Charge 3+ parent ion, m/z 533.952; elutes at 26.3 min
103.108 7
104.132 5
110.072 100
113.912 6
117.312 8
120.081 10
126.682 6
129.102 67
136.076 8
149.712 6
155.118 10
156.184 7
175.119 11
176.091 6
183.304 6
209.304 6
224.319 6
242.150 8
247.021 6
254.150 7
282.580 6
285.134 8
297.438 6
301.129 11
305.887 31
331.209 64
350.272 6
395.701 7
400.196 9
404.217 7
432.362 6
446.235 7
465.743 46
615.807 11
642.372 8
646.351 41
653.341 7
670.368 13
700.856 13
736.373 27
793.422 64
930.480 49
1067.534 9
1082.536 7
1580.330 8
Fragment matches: 175.119 -> y(1), 331.209 -> y(3), 446.235 -> y(4), 646.351 -> y(6), 793.422 -> y(7), 930.480 -> y(8), 465.743 -> y(8) 2+, 1067.534 -> y(9), 615.807 -> y(10) 2+, 700.856 -> y(12) 2+, 736.373 -> y(13) 2+, 670.368 -> b(6), 404.217 -> b(7) 2+, 254.150 -> b(3)-NH3, 653.341 -> b(6)-NH3, 395.701 -> b(7)-NH3 2+, 642.372 -> a(6), 242.150 -> AAV internal, 285.134 -> HF internal, 301.129 -> YH internal, 400.196 -> VYH internal, 110.072 -> H immonium, 120.081 -> F immonium, 136.076 -> Y immonium
Possible peptides:
- KAAVYHHFISDGVR [0.99]
Chemical formula: C73H110N22O19; Theoretical neutral mass: 1598.8318 Da; Matched intensity: 71%; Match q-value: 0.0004; Protein match: Complement C3 (C3, P01024); Organism: Homo sapiens; Precursor neutral mass: 1598.834 Da; Peptide ends: one end was not made by the enzyme; Order not shown by the fragments: A3-V4, I9-S10, G12-V13

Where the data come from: The sample was obtained from Homo sapiens. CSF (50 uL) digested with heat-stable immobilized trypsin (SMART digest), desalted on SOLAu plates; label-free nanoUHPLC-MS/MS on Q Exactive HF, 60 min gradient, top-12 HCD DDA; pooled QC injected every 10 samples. Recorded for this sample: material: cerebrospinal fluid. enzyme=trypsin. Data acquired on Q Exactive HF.